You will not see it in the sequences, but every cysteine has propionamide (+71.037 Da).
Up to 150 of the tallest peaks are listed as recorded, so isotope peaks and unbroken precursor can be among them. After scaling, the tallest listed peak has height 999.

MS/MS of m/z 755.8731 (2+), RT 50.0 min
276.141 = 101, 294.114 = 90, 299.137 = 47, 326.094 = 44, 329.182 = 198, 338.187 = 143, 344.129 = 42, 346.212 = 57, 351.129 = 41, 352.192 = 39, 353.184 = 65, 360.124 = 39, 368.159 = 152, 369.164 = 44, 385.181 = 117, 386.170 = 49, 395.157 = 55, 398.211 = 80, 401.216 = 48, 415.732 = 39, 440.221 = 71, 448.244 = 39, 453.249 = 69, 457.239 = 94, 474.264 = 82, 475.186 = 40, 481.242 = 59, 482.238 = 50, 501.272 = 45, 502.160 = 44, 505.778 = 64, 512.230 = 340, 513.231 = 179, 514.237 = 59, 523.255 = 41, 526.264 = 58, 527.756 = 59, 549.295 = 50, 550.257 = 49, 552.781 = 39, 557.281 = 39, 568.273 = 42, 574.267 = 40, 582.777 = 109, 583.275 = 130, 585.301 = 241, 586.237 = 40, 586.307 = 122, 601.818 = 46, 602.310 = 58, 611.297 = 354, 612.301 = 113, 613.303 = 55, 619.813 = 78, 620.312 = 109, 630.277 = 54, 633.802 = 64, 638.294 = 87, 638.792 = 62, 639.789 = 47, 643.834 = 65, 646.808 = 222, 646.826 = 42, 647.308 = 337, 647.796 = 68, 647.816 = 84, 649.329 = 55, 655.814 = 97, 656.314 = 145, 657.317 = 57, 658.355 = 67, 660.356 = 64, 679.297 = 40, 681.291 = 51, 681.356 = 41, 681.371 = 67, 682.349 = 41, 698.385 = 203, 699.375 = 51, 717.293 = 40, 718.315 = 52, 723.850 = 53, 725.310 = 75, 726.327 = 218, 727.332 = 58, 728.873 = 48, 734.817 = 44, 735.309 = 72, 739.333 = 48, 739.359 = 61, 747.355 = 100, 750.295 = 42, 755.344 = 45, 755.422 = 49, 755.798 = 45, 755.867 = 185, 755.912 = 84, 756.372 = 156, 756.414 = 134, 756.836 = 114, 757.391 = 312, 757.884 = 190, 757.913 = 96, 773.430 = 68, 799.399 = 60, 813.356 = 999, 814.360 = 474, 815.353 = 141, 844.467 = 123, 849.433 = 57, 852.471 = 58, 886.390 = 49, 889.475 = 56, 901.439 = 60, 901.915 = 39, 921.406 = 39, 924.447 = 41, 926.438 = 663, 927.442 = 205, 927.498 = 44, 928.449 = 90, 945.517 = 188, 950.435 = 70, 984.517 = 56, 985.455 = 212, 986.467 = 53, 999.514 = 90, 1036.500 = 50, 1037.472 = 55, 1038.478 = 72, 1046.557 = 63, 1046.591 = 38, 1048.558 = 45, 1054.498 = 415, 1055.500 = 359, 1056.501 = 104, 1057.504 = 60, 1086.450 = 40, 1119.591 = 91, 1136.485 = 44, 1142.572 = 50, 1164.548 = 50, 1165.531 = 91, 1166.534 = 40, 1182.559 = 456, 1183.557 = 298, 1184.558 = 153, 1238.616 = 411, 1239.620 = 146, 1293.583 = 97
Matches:
1. SLQQQLSDVCYR - 99%
Error: +4.7 ppm; Matched intensity: 55%; Backbone bonds with an ion: 9 of 11; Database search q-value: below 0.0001; Protein's organism: Homo sapiens; Observed mass: 1509.732 Da; Order taken from the database: S1-L2, Y11-R12
Ion assignments:
m/z 813.356: y6
m/z 926.438: y7
m/z 814.360: y6 iso1
m/z 1182.559: y9
m/z 1054.498: y8
m/z 1055.500: y8 iso1
m/z 611.297: y4
m/z 512.230: y3
m/z 647.308: y10-NH3^2
m/z 1183.557: y9 iso1
m/z 585.301: b5
m/z 646.808: y10-H2O^2
m/z 726.327: y5
m/z 927.442: y7 iso1
m/z 698.385: b6
m/z 329.182: b3
m/z 755.867: precursor^2
m/z 513.231: y3 iso1
m/z 756.372: precursor^2 iso1
m/z 1184.558: y9 iso2
m/z 656.314: y10^2 iso1
m/z 338.187: y2
m/z 583.275: y9-NH3^2
m/z 586.307: b5 iso1
m/z 385.181: int(QQQ)
m/z 612.301: y4 iso1
m/z 582.777: y9-H2O^2
m/z 1056.501: y8 iso2
m/z 747.355: precursor-NH3^2
m/z 655.814: y10^2
m/z 1293.583: y10-NH3
m/z 457.239: b4
m/z 1165.531: y9-NH3
m/z 928.449: y7 iso2
m/z 999.514: b9
m/z 440.221: b4-NH3
m/z 1057.504: y8 iso3
m/z 514.237: y3 iso2
m/z 527.756: y8^2
m/z 727.332: y5 iso1
m/z 613.303: y4 iso2
m/z 1037.472: y8-NH3
m/z 1036.500: y8-H2O
m/z 1164.548: y9-H2O
m/z 568.273: b5-NH3
m/z 681.356: b6-NH3
m/z 1166.534: y9-NH3 iso1

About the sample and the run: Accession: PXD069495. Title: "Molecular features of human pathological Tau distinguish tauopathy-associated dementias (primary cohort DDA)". Species sampled: Homo sapiens. Recorded for this sample: material: cerebral cortex; clinical group: chronic traumatic encephalopathy; extract: sarkosyl-insoluble fraction. Cleavage enzyme: trypsin. Instrument used: timsTOF Pro.